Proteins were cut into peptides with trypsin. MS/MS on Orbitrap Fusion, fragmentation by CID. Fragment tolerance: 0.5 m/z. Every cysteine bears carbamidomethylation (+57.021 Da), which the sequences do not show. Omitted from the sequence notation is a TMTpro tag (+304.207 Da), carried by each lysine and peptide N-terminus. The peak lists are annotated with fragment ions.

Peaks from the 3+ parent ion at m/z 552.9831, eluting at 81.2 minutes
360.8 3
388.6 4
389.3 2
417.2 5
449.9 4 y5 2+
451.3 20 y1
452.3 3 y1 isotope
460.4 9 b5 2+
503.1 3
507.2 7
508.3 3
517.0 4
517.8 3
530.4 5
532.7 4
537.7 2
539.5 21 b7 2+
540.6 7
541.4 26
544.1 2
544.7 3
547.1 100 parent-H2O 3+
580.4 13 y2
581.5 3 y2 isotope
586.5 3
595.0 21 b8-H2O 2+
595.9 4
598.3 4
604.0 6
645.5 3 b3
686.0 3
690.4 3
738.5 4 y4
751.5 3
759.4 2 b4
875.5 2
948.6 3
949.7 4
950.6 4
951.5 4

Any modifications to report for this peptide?
None.

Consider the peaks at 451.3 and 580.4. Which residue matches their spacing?
They sit 129.1 apart, and that matches glutamate (E) (residue mass 129.0).

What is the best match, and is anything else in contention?
IVQNCGTEK
Estimated probability: 0.99

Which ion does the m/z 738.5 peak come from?
mz=738.5; ion=y4; description=the last 4 residues (GTEK), charge 1+

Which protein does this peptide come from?
Metal transporter CNNM2 (CNNM2, Q9H8M5), residues 289 to 297 (shared; other genes: 1).

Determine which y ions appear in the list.
y1, y2, y4 and y5.